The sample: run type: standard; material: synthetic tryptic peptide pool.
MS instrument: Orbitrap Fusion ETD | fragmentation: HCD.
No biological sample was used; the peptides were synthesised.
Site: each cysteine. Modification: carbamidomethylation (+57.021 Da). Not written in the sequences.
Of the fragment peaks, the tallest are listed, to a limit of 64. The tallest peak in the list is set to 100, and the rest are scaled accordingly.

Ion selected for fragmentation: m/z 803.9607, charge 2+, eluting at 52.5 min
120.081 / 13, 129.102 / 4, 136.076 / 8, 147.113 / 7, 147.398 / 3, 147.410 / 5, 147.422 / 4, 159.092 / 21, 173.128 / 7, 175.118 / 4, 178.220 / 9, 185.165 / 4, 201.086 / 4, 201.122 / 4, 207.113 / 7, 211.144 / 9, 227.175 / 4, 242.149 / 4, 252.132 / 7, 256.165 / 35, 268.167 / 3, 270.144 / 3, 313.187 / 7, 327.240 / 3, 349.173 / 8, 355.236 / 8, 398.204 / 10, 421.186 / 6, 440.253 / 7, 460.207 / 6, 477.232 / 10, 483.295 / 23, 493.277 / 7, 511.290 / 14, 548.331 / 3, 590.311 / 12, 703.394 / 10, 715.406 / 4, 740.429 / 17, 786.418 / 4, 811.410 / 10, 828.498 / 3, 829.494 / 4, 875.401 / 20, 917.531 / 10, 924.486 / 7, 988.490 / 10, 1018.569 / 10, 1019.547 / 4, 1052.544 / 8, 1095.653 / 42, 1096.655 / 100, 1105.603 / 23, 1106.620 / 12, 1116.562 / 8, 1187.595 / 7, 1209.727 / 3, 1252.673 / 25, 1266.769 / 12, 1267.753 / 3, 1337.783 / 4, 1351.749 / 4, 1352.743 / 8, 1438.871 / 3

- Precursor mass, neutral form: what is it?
  1605.907 Da, from (m/z − 1.00728) × 2.

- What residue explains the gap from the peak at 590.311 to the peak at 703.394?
  Here the gap is 113.083, a match for leucine or isoleucine (L/I) with its residue mass of 113.084.

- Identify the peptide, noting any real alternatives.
  1. AAIVFSTLTLLQDSK: 0.99

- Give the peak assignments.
  256.165: b3
1252.673: y11
1105.603: y10
120.081: immonium F
1106.620: y10 iso1
590.311: y5
917.531: y8
1018.569: y9
477.232: y4
703.394: y6
349.173: y3
355.236: b4
147.113: y1
460.207: y4-NH3
129.102: y1-H2O
786.418: y7-H2O
1351.749: y12
327.240: a4